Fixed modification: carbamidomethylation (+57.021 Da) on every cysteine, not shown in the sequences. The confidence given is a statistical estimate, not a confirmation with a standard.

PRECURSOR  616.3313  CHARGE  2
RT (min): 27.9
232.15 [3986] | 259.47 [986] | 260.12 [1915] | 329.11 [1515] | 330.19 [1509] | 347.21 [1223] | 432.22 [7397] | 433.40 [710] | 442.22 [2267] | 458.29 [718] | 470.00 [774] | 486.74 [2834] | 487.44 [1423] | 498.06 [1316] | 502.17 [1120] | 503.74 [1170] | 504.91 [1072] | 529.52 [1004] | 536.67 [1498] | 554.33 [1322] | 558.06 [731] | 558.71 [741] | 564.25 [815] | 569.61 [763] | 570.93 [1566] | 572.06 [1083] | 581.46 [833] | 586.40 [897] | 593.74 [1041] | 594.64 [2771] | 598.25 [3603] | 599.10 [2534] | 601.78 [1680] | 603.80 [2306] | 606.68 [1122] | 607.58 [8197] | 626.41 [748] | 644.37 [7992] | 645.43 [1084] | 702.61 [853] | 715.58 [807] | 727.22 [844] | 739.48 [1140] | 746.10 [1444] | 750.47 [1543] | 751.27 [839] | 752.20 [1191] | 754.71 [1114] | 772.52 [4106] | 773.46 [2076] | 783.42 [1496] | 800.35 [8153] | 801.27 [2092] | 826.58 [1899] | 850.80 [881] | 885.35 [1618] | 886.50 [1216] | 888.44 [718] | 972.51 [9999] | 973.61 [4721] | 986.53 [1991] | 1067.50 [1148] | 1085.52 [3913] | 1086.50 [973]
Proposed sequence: CVSLKPDWVK - 99%
Modifications: only the fixed ones
Formula: C56H90N14O15S
Calculated monoisotopic mass: 1230.6431 Da
Error: +4.0 ppm
Matched intensity: 61%
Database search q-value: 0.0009
From protein: Stress-induced protein sti1, putative (Tb05.26K5.210, Q57ZX0)
Fragment assignments: y8 (972.51), precursor-H2O 2+ (607.58), b7 (800.35), y5 (644.37), y3 (432.22), y8 isotope (973.61), y6 (772.52), a2 (232.15), b9 (1085.52), y8 2+ (486.74), b4-H2O (442.22), b7 isotope (801.27), y6 isotope (773.46), b8 (986.53), b2 (260.12), b3-H2O (329.11), b7-NH3 (783.42), b3 (347.21), b9-H2O (1067.50), y5 isotope (645.43), b9 isotope (1086.50), y5-H2O (626.41), y3 isotope (433.40)

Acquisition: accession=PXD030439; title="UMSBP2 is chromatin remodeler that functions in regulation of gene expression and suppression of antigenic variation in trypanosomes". The origin of the sample is Trypanosoma brucei. The study examines whether the Trypanosoma brucei zinc-finger protein UMSBP2 acts as a chromatin remodeler. Proteins binding UMSBP2 were captured from cell lysate on an affinity column carrying UMSBP2, eluted with high salt, separated by SDS-PAGE, and gel bands were identified by LC-MS/MS. Recorded for this sample: material: cell lysate; treatment: affinity pull-down with TbUMSBP2 bait; extract: high-salt eluate, SDS-PAGE gel band, tryptic digest. Digestion enzyme: trypsin. Measured on LTQ Orbitrap (CID). Expect fragment mass errors of up to 0.5 m/z.